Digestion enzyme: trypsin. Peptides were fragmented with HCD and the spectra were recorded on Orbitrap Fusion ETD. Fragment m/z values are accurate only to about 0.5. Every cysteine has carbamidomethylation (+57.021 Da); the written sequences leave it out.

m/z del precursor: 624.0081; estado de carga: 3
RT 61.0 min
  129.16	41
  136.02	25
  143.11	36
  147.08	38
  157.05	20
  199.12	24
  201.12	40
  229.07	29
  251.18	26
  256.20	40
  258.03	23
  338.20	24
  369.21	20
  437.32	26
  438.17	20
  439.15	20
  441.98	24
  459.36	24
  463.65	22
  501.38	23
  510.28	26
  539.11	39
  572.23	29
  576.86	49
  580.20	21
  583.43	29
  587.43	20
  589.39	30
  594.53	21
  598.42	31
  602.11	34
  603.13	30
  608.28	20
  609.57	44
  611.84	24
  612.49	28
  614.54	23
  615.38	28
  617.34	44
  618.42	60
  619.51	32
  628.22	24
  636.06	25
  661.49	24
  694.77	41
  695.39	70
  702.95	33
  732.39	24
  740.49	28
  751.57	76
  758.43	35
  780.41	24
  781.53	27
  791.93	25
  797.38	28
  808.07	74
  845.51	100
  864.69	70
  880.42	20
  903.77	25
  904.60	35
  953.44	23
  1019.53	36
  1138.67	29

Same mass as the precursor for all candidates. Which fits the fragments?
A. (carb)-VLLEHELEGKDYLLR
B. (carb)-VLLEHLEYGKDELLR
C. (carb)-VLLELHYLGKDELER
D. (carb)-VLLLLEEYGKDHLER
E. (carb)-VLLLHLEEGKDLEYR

Result: E, (carb)-VLLLHLEEGKDLEYR.

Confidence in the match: 0.90
Labelled peaks: 751.57 y12++; 808.07 y13++; 864.69 y14++; 695.39 y5+; 618.42 prec-H2O+++; 576.86 y14+++; 694.77 y11++; 256.20 b2+; 539.11 y13+++; 143.11 b1+; 1138.67 y9+; 136.02 Y immonium; 338.20 y2+; 732.39 b6+; 501.38 y12+++; 580.20 y4+; 369.21 b3+; 157.05 y1-H2O+; 880.42 y7+